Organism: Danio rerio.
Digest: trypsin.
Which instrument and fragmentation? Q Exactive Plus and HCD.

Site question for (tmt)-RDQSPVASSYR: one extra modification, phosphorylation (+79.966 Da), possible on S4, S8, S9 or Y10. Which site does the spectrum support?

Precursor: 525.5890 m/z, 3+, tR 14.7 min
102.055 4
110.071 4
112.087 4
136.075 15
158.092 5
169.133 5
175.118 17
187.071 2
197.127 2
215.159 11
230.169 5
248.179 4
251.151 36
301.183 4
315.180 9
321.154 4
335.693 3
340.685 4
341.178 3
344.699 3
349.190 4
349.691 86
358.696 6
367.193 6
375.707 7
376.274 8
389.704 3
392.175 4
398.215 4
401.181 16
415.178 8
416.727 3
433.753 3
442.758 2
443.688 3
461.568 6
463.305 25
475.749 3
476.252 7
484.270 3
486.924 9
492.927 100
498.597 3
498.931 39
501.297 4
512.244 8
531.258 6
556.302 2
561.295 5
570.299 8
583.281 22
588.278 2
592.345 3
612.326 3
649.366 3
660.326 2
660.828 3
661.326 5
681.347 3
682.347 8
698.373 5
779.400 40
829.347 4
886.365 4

Modified at S4: (tmt)-RDQS(ph)PVASSYR. Looking at y4 at 512.244, y5 at 583.281 and y7 at 779.400, the match is with S4, not with S8. For y4 at 512.244, y5 at 583.281 and y7 at 779.400, S4 gives a match and placement on S9 gives none. Evidence: y4 at 512.244, y5 at 583.281 and y7 at 779.400. Fits S4. Does not fit Y10.

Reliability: secure, 99%
Fragment assignments:
112.087  imm. R-NH3
136.075  imm. Y
158.092  y1-NH3
169.133  int. PV-CO
175.118  y1
197.127  int. PV
230.169  tag ion
251.151  b2²⁺
315.180  b3²⁺
321.154  y2-NH3
349.691  b4-H3PO4²⁺
398.215  b5-H3PO4²⁺
484.270  b2-NH3
492.927  precursor-H3PO4³⁺
501.297  b2
512.244  y4
570.299  b9-H3PO4²⁺
583.281  y5
612.326  b3-NH3
682.347  y6
698.373  b4-H3PO4
779.400  y7